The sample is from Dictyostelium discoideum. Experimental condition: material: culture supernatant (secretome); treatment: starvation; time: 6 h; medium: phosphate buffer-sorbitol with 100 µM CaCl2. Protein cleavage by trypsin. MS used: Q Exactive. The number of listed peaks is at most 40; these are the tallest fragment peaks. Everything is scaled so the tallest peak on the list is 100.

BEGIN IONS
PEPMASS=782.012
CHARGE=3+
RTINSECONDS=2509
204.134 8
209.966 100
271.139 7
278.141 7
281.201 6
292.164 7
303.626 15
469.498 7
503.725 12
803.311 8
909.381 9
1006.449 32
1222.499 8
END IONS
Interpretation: YKNPLTC[+57.0215]ANM[+15.9949]EPPC[+57.0215]FWDGK
Certainty: low, 60%
Fragment annotation:
204.134 y_2+
292.164 b_2+
503.725 y_8++
803.311 PPC[+57.0215]FWD internal
909.381 y_7+
1006.449 y_8+